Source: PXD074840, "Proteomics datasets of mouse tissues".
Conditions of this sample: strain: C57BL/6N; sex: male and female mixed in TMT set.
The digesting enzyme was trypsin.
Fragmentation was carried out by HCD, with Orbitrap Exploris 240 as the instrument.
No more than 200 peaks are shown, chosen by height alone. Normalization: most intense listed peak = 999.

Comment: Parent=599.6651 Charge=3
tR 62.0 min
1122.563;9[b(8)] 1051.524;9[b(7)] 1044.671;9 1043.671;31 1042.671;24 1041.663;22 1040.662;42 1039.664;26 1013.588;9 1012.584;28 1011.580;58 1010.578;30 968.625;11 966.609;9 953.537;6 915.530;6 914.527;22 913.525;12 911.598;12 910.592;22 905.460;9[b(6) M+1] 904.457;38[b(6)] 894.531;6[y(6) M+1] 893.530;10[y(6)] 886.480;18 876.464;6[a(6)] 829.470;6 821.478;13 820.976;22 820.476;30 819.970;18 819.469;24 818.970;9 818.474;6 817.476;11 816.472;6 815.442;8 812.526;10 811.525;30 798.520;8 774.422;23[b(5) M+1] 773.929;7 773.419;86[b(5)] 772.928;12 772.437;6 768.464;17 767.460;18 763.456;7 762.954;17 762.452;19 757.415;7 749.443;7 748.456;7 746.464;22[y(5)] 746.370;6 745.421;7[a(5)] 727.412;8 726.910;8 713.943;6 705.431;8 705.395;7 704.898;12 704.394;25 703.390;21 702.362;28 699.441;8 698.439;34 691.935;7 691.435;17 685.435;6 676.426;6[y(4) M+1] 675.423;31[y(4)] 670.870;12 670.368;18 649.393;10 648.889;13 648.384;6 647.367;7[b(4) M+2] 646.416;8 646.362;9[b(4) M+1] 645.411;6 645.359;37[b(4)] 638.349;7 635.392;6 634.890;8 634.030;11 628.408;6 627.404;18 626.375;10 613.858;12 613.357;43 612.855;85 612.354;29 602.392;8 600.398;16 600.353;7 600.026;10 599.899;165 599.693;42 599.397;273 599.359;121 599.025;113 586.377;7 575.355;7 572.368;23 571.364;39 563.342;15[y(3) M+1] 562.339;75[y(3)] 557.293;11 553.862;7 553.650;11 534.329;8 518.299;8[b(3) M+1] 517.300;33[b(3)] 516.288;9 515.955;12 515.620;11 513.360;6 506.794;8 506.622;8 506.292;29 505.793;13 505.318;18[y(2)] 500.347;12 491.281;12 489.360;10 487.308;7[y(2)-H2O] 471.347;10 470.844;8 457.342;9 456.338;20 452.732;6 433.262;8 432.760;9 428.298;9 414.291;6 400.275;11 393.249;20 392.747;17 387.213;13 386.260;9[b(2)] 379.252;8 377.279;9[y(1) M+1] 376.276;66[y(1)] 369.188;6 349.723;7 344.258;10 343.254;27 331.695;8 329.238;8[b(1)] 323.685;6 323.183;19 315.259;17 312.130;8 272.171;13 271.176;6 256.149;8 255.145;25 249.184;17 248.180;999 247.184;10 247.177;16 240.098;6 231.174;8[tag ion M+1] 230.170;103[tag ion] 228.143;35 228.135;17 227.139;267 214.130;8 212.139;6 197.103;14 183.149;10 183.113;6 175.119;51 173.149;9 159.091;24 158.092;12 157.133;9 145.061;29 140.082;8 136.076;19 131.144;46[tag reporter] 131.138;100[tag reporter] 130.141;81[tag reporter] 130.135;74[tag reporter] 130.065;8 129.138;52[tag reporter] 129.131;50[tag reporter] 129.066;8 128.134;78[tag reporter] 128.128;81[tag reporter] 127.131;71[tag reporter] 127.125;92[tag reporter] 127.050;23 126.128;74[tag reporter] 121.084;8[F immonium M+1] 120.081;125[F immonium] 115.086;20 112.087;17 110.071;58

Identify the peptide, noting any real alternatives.
(+229.16)-VGMQQMFALGEK(+229.16)
Estimated probability: 0.99
Probably mixed in: (+229.16)-GLLNAIVIR (2+), giving y(1) 175.119, b(2) 400.275, b(3) 513.360, b(4) 627.404, y(6) 685.435, b(5) 698.439, y(7) 798.520, b(6) 811.525, b(7) 910.592, y(8) 911.598